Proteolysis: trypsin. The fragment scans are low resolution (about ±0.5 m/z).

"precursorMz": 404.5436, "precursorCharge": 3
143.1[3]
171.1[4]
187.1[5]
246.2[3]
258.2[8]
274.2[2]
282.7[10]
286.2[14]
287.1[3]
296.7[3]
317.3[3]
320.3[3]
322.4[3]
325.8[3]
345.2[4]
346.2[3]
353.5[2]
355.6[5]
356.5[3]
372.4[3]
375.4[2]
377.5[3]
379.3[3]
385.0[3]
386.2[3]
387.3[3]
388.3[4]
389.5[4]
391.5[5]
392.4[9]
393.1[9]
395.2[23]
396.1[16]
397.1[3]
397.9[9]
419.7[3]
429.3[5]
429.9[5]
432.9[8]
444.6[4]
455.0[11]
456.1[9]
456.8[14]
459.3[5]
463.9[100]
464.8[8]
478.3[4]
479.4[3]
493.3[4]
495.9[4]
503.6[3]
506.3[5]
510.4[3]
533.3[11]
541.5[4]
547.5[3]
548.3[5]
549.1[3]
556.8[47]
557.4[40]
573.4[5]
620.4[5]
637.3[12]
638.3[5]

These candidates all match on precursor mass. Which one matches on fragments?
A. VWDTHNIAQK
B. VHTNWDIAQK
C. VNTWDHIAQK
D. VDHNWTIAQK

A
Matched b and y fragment ions: 10 for A, 6 for B, 6 for C and 5 for D.

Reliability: 99%
Peak assignments:
- 258.2: a2 or y2-NH3
- 286.2: b2
- 459.3: y4
- 463.9: y8^2+
- 533.3: b9^2+
- 556.8: y9^2+
- 573.4: y5